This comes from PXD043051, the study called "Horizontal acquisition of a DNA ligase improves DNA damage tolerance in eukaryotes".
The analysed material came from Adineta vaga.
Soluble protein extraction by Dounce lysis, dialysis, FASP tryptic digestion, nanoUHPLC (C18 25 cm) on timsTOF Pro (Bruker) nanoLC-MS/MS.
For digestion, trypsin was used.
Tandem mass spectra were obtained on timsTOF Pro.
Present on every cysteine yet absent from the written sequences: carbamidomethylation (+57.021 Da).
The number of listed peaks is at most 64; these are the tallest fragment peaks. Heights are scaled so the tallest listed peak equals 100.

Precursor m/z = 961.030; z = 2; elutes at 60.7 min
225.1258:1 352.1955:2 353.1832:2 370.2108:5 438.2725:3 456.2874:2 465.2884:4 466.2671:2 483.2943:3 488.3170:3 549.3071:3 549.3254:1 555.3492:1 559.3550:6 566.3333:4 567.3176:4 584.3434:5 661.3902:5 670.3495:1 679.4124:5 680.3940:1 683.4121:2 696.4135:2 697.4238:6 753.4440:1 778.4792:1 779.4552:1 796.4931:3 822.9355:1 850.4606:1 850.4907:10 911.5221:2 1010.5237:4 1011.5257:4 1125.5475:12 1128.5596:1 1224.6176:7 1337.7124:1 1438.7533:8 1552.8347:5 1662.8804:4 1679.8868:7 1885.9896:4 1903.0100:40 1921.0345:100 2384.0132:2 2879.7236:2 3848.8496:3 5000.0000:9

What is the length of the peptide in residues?
17 residues long.

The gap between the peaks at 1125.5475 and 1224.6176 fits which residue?
The gap equals 99.0701 and corresponds to valine (V), which has a residue mass of 99.0684.

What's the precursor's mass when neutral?
1920.045 Da, where the mass equals 2 times (m/z − 1.00728).

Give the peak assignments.
488.3170: y4
559.3550: y5 +A
696.4135: y6 +H
753.4440: y7 +G
850.4907: y8 +P
1010.5237: y9 +C
1125.5475: y10 +D
1224.6176: y11 +V
1337.7124: y12 +L
1438.7533: y13 +T
1679.8868: y15 +QI
370.2108: b3 +QLQ
483.2943: b4 +I
584.3434: b5 +T
697.4238: b6 +L
796.4931: b7 +V
911.5221: b8 +D
1662.8804: y15-NH3
225.1258: b2-NH3
352.1955: b3-H2O
353.1832: b3-NH3
465.2884: b4-H2O
466.2671: b4-NH3
566.3333: b5-H2O
567.3176: b5-NH3
679.4124: b6-H2O
680.3940: b6-NH3
778.4792: b7-H2O
779.4552: b7-NH3
1921.0345: parent
1011.5257: y9 M+1

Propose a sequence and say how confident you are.
- QLQITLVDCPGHASLIR (prob. 0.90)